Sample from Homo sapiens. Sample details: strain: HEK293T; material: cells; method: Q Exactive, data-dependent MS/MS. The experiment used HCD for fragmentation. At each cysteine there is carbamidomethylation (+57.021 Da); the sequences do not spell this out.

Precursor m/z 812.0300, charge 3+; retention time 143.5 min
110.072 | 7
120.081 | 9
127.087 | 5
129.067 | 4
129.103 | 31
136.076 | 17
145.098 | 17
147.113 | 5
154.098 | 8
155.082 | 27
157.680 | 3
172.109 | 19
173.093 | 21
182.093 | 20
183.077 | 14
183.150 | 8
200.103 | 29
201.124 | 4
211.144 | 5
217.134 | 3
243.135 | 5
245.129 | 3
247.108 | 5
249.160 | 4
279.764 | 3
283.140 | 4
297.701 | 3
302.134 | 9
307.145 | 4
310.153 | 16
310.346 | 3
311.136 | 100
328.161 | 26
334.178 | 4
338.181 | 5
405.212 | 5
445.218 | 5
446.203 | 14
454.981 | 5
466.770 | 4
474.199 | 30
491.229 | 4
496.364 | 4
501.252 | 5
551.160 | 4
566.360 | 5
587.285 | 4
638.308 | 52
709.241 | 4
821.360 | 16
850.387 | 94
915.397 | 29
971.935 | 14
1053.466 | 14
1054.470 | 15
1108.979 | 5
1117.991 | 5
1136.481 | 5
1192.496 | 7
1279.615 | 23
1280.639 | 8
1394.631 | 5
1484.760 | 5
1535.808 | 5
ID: QAQYLGMSCDGPFKPDHYRY via the M+1 peak
ID confidence: 0.90
Modified residues: only the fixed ones; Calculated mass: 2432.0678 Da; Intensity explained: 72%; Source protein: Adenosylhomocysteinase (AHCY, P23526); Location: 413-432; Residues whose order the peaks leave open: Q1-A2, G6-M7, S8-C9, G11-K14, P15-D16, R19-Y20
Peak annotations:
110.072 → imm H
120.081 → imm F
127.087 → internal GP-CO
136.076 → imm Y
155.082 → internal GP
172.109 → a2
182.093 → b2-H2O
183.077 → b2-NH3
200.103 → b2
217.134 → internal PF-CO
245.129 → internal PF
310.153 → b3-H2O
311.136 → b3-NH3
328.161 → b3
334.178 → internal YLG
338.181 → y2
405.212 → internal QYL
474.199 → b4-NH3
491.229 → b4
501.252 → y3
587.285 → b5-NH3
638.308 → y4
821.360 → y13++
850.387 → y6
915.397 → y15++
971.935 → y16++
1053.466 → y17++
1108.979 → y18-NH3++
1117.991 → b19-NH3++
1279.615 → y10
1394.631 → y11